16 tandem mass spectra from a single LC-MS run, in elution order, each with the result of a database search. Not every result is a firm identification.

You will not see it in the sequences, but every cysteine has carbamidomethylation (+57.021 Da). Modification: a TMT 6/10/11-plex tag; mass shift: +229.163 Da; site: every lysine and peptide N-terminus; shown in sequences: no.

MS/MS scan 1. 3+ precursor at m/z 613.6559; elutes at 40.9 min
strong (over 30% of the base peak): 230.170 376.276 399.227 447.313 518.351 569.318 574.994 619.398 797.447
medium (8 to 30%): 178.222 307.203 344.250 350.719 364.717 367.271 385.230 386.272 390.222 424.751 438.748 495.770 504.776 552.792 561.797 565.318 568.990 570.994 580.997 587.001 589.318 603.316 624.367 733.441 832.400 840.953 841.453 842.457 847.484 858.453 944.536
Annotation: {"376.276": "y1+", "447.313": "y2+", "518.351": "y3+", "619.398": "y4+", "733.441": "y5+", "847.484": "y6+", "944.536": "y7+", "386.272": "b1+", "364.717": "b5++", "624.367": "b4-NH3+", "797.447": "b6-H3PO4+", "399.227": "b6-H3PO4++", "504.776": "b8-H3PO4++", "561.797": "b9-H3PO4++", "580.997": "p-H3PO4+++", "230.170": "whole tag"}
Peptide call: RPSASS(ph)PNNTAAK
Reliability: fairly high, 95%
Explained intensity: 58%; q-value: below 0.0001; Species: Mus musculus

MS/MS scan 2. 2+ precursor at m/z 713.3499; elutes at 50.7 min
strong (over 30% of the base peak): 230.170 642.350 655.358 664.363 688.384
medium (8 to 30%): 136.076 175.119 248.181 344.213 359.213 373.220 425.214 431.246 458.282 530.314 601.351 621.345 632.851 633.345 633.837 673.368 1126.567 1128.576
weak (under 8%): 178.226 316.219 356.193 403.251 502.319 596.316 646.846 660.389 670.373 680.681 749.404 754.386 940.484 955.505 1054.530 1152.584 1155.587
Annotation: {"175.119": "y1+", "373.220": "y3+", "344.213": "b1+", "431.246": "b2+", "530.314": "b3+", "601.351": "b4+", "688.384": "b5+", "356.193": "y3-NH3+", "670.373": "b5-H2O+", "955.505": "b8-H3PO4+", "316.219": "a1+", "403.251": "a2+", "502.319": "a3+", "660.389": "a5+", "664.363": "p-H3PO4++", "230.170": "whole tag"}
Peptide call: NSVASPTS(ph)PTR
Reliability: fairly high, 85%
Also possible: NSVASPT(ph)SPTR (very low, 10%)
Explained intensity: 43%; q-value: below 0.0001; Species: Mus musculus

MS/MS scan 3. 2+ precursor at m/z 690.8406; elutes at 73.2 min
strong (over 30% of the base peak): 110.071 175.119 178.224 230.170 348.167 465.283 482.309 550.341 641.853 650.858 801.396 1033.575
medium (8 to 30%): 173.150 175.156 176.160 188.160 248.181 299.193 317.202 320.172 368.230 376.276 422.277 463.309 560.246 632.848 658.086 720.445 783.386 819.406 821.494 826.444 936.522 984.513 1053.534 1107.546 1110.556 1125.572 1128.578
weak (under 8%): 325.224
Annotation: {"175.119": "y1+", "482.309": "y4+", "826.444": "y8+", "984.513": "y10+", "368.230": "y3-NH3+", "465.283": "y4-NH3+", "801.396": "b7-H3PO4+", "641.853": "p-H3PO4++", "230.170": "whole tag"}
Peptide call: S(ph)ASGASEPPLR
Reliability: medium, 75%
Also possible: SAS(ph)GASEPPLR (very low, 15%)
Species: Mus musculus

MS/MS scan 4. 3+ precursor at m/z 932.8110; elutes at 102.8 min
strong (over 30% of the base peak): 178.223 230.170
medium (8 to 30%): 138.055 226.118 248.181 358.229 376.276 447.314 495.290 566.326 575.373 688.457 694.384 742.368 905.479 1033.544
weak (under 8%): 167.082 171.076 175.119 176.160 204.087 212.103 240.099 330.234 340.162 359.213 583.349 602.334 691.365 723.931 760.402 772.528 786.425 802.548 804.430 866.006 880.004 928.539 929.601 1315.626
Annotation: {"376.276": "y1+", "447.314": "y2+", "575.373": "y3+", "688.457": "y4+", "929.601": "y6+", "358.229": "b1+", "495.290": "b2+", "566.326": "b3+", "694.384": "b4+", "905.479": "b6+", "1033.544": "b7+", "330.234": "a1+", "340.162": "internal-QPN", "230.170": "whole tag"}
Peptide call: QHAQPNQPDS(ph)PQETQIIQAK
Reliability: low, 50%
Also possible: QHAQPNQPDSPQET(ph)QIIQAK (low, 45%)
Species: Mus musculus

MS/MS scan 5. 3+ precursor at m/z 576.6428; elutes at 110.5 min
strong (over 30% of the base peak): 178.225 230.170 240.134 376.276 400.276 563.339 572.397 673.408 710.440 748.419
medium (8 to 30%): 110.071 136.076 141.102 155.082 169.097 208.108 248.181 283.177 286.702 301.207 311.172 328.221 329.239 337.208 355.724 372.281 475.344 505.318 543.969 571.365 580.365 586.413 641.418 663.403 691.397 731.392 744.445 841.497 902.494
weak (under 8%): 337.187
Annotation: {"376.276": "y1+", "475.344": "y2+", "572.397": "y3+", "286.702": "y3++", "301.207": "b1+", "400.276": "b2+", "563.339": "b3+", "691.397": "b4+", "748.419": "b5+", "902.494": "b7+", "641.418": "y4-H3PO4+", "731.392": "b5-NH3+", "372.281": "a2+", "663.403": "a4+", "155.082": "internal-GP", "136.076": "immonium Y", "230.170": "whole tag"}
Peptide call: AVYQGPGSS(ph)PVK
Reliability: fairly high, 90%
Also possible: AVYQGPGS(ph)SPVK (very low, 5%)
Explained intensity: 53%; Species: Mus musculus

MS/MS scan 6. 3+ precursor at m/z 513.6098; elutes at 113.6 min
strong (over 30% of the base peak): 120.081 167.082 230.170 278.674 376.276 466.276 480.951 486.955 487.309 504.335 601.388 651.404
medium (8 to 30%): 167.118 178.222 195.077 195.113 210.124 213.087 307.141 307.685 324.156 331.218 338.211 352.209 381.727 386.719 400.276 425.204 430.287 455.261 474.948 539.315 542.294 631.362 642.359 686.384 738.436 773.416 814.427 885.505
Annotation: {"376.276": "y1+", "504.335": "y2+", "651.404": "y3+", "738.436": "y4+", "885.505": "y5+", "487.309": "y2-NH3+", "278.674": "b3-H3PO4++", "352.209": "b4-H3PO4++", "480.951": "p-H3PO4+++", "120.081": "immonium F", "230.170": "whole tag"}
Peptide call: RTS(ph)FSFQK
Reliability: medium, 80%
Also possible: RT(ph)SFSFQK (very low, 20%)
Species: Mus musculus

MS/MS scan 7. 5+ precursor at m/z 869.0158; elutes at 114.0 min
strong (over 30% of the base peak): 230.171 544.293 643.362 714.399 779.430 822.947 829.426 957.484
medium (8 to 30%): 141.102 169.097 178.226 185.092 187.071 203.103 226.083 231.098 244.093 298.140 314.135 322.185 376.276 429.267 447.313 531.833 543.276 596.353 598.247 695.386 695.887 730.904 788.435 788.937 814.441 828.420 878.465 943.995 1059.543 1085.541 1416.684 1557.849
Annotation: {"376.276": "y1+", "447.313": "y2+", "531.833": "y5++", "596.353": "y6++", "828.420": "y10++", "429.267": "b2+", "544.293": "b3+", "643.362": "b4+", "714.399": "b5+", "829.426": "b6+", "957.484": "b7+", "1085.541": "b8+", "1416.684": "b11+", "695.386": "y8-H3PO4++", "730.904": "y9-H3PO4++", "1557.849": "y10-H3PO4+", "779.430": "y10-H3PO4++", "822.947": "y11-H3PO4++", "943.995": "y13-H3PO4++", "141.102": "internal-PA-CO", "169.097": "internal-PA", "185.092": "internal-SP", "187.071": "internal-AD", "203.103": "internal-TT", "231.098": "internal-TE", "244.093": "internal-DQ", "298.140": "internal-PAE", "598.247": "internal-PAENGE", "230.171": "whole tag", "695.887": "y8-H3PO4++ M+1"}
Peptide call: QADVADQQTTELPAENGETENQSPAS(ph)EEEKEAK
Reliability: high, 99%
Explained intensity: 88%; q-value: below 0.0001; Species: Mus musculus

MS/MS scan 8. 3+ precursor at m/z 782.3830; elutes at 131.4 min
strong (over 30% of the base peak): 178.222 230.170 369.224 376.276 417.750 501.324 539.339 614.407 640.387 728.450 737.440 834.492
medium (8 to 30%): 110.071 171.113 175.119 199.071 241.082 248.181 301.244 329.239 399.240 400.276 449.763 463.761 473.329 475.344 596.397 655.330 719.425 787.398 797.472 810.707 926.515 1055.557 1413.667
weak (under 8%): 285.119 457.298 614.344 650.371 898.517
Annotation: {"376.276": "y1+", "539.339": "y2+", "640.387": "y3+", "737.440": "y4+", "369.224": "y4++", "834.492": "y5+", "417.750": "y5++", "329.239": "b1+", "400.276": "b2+", "501.324": "b3+", "614.407": "b4+", "728.450": "b5+", "719.425": "y4-H2O+", "596.397": "b4-H2O+", "797.472": "b6-H3PO4+", "926.515": "b7-H3PO4+", "1055.557": "b8-H3PO4+", "1413.667": "b11-H3PO4+", "301.244": "a1+", "473.329": "a3+", "230.170": "whole tag"}
Peptide call: VATLNS(ph)EEENDPPTYK
Reliability: high, 99%
Explained intensity: 78%; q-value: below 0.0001; Species: Mus musculus

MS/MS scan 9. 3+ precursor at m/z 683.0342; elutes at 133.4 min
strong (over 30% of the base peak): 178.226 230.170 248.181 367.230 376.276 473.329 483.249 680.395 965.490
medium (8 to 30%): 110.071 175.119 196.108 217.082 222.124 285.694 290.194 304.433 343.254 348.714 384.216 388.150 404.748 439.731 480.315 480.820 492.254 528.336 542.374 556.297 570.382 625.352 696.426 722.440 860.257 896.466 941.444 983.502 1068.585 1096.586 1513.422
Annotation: {"376.276": "y1+", "473.329": "y2+", "570.382": "y3+", "285.694": "y3++", "367.230": "b1+", "480.315": "b2+", "680.395": "b4+", "384.216": "b5++", "896.466": "b6+", "983.502": "b7+", "492.254": "b7++", "1096.586": "b8+", "439.731": "b6-H2O++", "965.490": "b7-H2O+", "483.249": "b7-H2O++", "1068.585": "a8+", "217.082": "internal-ES", "110.071": "immonium H", "230.170": "whole tag"}
Peptide call: HLAESESLLTS(ph)PPK
Reliability: fairly high, 85%
Also possible: HLAESESLLT(ph)SPPK (very low, 15%)
Explained intensity: 57%; Species: Mus musculus

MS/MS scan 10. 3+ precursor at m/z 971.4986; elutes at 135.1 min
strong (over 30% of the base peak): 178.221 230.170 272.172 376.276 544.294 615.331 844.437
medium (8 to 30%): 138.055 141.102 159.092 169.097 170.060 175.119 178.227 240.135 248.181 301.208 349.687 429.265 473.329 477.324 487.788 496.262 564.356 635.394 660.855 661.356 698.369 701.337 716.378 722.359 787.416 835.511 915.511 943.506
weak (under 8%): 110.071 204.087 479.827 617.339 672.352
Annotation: {"376.276": "y1+", "477.324": "y2+", "564.356": "y3+", "635.394": "y4+", "835.511": "y6+", "487.788": "b6-H3PO4++", "617.339": "b8-H3PO4++", "660.855": "b9-H3PO4++", "230.170": "whole tag", "661.356": "b9-H3PO4++ M+1"}
Peptide call: KGSSSS(ph)VCSVASSSDISLASTK
Reliability: very low, 35%
Also possible: KGSS(ph)SSVCSVASSSDISLASTK (very low, 20%); KGSSS(ph)SVCSVASSSDISLASTK (very low, 20%); KGS(ph)SSSVCSVASSSDISLASTK (very low, 15%)
Species: Mus musculus

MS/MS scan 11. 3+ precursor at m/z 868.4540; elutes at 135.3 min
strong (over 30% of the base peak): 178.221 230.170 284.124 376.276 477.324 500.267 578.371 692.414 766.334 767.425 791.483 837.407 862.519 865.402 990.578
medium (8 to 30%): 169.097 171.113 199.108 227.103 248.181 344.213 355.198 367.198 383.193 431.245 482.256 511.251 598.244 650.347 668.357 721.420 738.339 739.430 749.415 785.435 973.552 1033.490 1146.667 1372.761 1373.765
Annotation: {"376.276": "y1+", "477.324": "y2+", "578.371": "y3+", "692.414": "y4+", "791.483": "y5+", "862.519": "y6+", "990.578": "y7+", "1146.667": "y9+", "1372.761": "y11+", "344.213": "b1+", "431.245": "b2+", "598.244": "b3+", "766.334": "b5+", "865.402": "b6+", "1033.490": "b8+", "973.552": "y7-NH3+", "500.267": "b3-H3PO4+", "668.357": "b5-H3PO4+", "767.425": "b6-H3PO4+", "738.339": "a5+", "837.407": "a6+", "169.097": "internal-PA", "171.113": "internal-AV", "199.108": "internal-PT", "227.103": "internal-PE", "284.124": "internal-PEG", "367.198": "internal-PAPT", "383.193": "internal-PEGV", "511.251": "internal-PEGVQ", "230.170": "whole tag", "1373.765": "y11+ M+1"}
Peptide call: NSS(ph)PAVPAPTPEGVQAVNTTK
Reliability: high, 98%
Explained intensity: 85%; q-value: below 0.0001; Species: Mus musculus

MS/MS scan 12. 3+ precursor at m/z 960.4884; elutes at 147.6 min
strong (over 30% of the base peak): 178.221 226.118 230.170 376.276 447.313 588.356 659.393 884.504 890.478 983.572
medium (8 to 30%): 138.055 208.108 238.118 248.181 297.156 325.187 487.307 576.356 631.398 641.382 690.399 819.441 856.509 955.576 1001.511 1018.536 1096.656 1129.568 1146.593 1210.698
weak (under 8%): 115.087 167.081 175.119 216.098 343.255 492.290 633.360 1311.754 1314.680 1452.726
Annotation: {"376.276": "y1+", "447.313": "y2+", "576.356": "y3+", "690.399": "y4+", "819.441": "y5+", "890.478": "y6+", "1018.536": "y7+", "1146.593": "y8+", "1314.680": "y10+", "343.255": "b1+", "487.307": "b3+", "588.356": "b4+", "659.393": "b5+", "884.504": "b7+", "983.572": "b8+", "1096.656": "b9+", "1210.698": "b10+", "1311.754": "b11+", "1001.511": "y7-NH3+", "1129.568": "y8-NH3+", "641.382": "b5-H2O+", "631.398": "a5+", "856.509": "a7+", "955.576": "a8+", "216.098": "internal-NT", "226.118": "internal-PQ", "297.156": "internal-APQ", "325.187": "internal-PQV", "230.170": "whole tag"}
Peptide call: LGSTAPQVLNTSS(ph)PAQQAENEAK
Reliability: fairly high, 85%
Also possible: LGSTAPQVLNTS(ph)SPAQQAENEAK (very low, 15%)
Explained intensity: 81%; Species: Mus musculus

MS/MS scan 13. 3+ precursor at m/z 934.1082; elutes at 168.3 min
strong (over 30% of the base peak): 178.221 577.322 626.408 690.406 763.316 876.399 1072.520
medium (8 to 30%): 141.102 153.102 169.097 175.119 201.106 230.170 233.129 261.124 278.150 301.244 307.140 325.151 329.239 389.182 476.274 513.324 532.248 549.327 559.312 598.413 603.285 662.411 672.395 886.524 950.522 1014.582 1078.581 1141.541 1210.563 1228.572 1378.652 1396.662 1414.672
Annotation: {"175.119": "y1+", "532.248": "y5+", "603.285": "y6+", "763.316": "y7+", "876.399": "y8+", "1072.520": "y10+", "329.239": "b1+", "476.274": "b2+", "577.322": "b3+", "690.406": "b4+", "950.522": "b6+", "1078.581": "b7+", "1141.541": "y11-H3PO4+", "1228.572": "y12-H3PO4+", "1396.662": "y14-H3PO4+", "513.324": "b3-CH4SO+", "559.312": "b3-H2O+", "626.408": "b4-CH4SO+", "672.395": "b4-H2O+", "886.524": "b6-CH4SO+", "1014.582": "b7-CH4SO+", "301.244": "a1+", "549.327": "a3+", "662.411": "a4+", "141.102": "internal-PA-CO", "169.097": "internal-PA", "233.129": "internal-PY-CO", "261.124": "internal-PY", "389.182": "internal-PYQ", "230.170": "whole tag"}
Peptide call: VM(ox)TIPYQPMPASS(ph)PVICAGGQDR
Reliability: fairly high, 95%
Also possible: VM(ox)TIPYQPMPAS(ph)SPVICAGGQDR (very low, 5%)
Explained intensity: 81%; Species: Mus musculus

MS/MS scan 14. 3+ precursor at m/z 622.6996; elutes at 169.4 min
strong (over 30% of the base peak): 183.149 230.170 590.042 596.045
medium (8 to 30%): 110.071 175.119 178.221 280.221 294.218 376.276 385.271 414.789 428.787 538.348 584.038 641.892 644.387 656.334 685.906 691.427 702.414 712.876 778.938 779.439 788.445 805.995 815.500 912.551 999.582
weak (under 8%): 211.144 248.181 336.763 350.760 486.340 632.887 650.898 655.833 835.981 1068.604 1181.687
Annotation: {"175.119": "y1+", "486.340": "y4+", "702.414": "y6+", "815.500": "y7+", "912.551": "y8+", "999.582": "y9+", "294.218": "b1++", "350.760": "b2++", "1068.604": "y10-H3PO4+", "1181.687": "y11-H3PO4+", "385.271": "b3-H3PO4++", "428.787": "b4-H3PO4++", "641.892": "b8-H3PO4++", "691.427": "b9-H3PO4++", "788.445": "b10-NH3++", "590.042": "p-H3PO4+++", "183.149": "internal-PL-CO", "211.144": "internal-PL", "230.170": "whole tag"}
Peptide call: KLS(ph)SPLSEVIVR
Reliability: fairly high, 95%
Explained intensity: 54%; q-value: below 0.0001; Species: Mus musculus

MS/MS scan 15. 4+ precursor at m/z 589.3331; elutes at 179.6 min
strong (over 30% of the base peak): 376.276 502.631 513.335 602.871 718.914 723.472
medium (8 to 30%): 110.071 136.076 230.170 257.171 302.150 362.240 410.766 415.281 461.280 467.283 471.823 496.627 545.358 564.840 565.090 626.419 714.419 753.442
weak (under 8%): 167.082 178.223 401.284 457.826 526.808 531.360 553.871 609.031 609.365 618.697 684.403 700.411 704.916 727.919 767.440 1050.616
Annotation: {"376.276": "y1+", "513.335": "y2+", "257.171": "y2++", "626.419": "y3+", "723.472": "y4+", "362.240": "y4++", "410.766": "y5++", "415.281": "b3++", "471.823": "b4++", "545.358": "b5++", "602.871": "b6++", "684.403": "b7++", "526.808": "y7-H3PO4++", "718.914": "b8-H3PO4++", "767.440": "b9-H3PO4++", "564.840": "p-H3PO4++++", "110.071": "immonium H", "136.076": "immonium Y", "230.170": "whole tag", "565.090": "p-H3PO4++++ M+1"}
Peptide call: LKELFDYS(ph)PPLHK
Reliability: high, 99%
Explained intensity: 69%; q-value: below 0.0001; Species: Mus musculus

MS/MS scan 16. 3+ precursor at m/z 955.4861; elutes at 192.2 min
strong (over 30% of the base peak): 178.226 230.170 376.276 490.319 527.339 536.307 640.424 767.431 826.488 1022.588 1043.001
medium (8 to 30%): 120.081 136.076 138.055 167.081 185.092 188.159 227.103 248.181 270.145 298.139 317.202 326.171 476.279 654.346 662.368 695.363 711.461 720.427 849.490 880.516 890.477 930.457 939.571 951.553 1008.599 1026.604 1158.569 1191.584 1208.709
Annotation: {"376.276": "y1+", "536.307": "y2+", "720.427": "y4+", "654.346": "b4+", "767.431": "b5+", "880.516": "b6+", "951.553": "b7+", "1022.588": "b8+", "120.081": "immonium F", "136.076": "immonium Y", "230.170": "whole tag"}
Peptide call: YGGFLLAAYDEESEELQAICK
Reliability: fairly high, 90%
Explained intensity: 32%; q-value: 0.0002; Species: Mus musculus

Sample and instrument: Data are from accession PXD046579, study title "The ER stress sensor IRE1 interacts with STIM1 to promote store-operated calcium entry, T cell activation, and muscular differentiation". The biological material was derived from Mus musculus. Phosphoproteomic comparison of IRE1 knockout mouse embryonic fibroblasts with knockout cells re-expressing HA-tagged IRE1, grown in 25 mM glucose medium. Biological replicates of both genotypes were TMT-labelled, pooled and analysed in a single multiplexed run after phosphopeptide enrichment. Conditions of this sample: strain: mouse embryonic fibroblasts; material: cells; medium: 25 mM glucose medium; extract: Fe-NTA phosphopeptide enrichment; mixed genotypes: IRE1 knockout and IRE1 knockout with IRE1-HA re-expression. Digestion of the proteins employed trypsin. The measurements used Orbitrap Fusion Lumos as the mass spectrometer and HCD for fragmentation.